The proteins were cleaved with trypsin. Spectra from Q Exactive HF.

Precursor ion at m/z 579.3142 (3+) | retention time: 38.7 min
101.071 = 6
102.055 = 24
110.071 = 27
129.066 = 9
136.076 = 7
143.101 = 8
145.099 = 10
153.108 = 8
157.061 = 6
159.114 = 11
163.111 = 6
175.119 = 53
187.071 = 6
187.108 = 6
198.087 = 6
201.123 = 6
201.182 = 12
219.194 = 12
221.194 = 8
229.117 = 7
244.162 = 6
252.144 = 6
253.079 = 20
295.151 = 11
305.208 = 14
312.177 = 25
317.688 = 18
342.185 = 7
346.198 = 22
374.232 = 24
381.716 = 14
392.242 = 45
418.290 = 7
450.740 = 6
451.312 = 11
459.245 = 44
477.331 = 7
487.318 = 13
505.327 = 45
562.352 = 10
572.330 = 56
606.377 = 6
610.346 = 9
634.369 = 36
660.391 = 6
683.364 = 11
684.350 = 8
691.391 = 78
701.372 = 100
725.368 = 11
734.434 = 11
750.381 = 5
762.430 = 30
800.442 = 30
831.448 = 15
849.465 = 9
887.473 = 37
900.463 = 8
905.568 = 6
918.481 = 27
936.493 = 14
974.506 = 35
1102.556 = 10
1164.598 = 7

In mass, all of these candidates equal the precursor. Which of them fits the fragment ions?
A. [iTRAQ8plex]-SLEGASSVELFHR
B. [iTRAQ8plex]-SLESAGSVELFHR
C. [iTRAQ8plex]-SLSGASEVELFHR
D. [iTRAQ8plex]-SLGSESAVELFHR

A fits best.

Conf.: secure, 99%
Fragment matches:
701.372 y5
691.391 b4
572.330 y4
175.119 y1
505.327 b2
392.242 b1
459.245 y3
887.473 y7
634.369 b3
974.506 y8
800.442 y6
762.430 b5
918.481 b7-H2O
110.071 immonium H
312.177 y2
102.055 immonium E
831.448 b6-H2O
936.493 b7
487.318 b2-H2O
683.364 y5-H2O
159.114 int(SV-CO)
295.151 y2-NH3
734.434 a5
1102.556 y10
849.465 b6
129.066 int(GA)
684.350 y5-NH3
477.331 a2
1164.598 b9
229.117 int(VE)
342.185 y5-H2O^2
187.108 int(SV)
187.071 int(EG)
101.071 int(GA-CO)
201.123 int(VE-CO)
606.377 a3